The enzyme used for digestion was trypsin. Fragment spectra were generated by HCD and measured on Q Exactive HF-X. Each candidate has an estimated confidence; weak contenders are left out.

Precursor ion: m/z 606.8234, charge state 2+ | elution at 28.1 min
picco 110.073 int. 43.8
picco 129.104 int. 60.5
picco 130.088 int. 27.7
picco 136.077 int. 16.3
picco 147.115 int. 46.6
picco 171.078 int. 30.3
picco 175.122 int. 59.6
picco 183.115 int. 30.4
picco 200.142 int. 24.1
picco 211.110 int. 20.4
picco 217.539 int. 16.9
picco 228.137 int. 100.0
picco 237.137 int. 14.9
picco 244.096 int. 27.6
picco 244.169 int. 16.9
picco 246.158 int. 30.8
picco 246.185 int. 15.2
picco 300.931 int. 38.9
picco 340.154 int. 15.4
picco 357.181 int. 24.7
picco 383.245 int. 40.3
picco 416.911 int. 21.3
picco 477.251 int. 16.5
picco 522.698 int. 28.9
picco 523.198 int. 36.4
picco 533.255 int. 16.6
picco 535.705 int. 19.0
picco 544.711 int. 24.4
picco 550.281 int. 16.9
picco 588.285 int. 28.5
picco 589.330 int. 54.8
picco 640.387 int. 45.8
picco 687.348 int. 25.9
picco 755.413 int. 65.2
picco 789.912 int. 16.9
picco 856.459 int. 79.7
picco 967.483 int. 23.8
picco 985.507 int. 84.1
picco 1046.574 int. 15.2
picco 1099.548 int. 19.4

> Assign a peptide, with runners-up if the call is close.
1. LNETN(deam)GTVHVK (firm)

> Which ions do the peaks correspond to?
228.14 -> b2 | 985.51 -> y9 | 856.46 -> y8 | 755.41 -> y7 | 129.10 -> y1-H2O | 147.12 -> y1 | 640.39 -> y6 | 110.07 -> imm. H | 383.25 -> y3 | 130.09 -> y1-NH3 | 244.10 -> int. NE | 357.18 -> b3 | 200.14 -> a2 | 211.11 -> b2-NH3 | 1099.55 -> y10 | 550.28 -> y10^2+ | 340.15 -> b3-NH3 | 246.19 -> y2 | 237.14 -> int. VH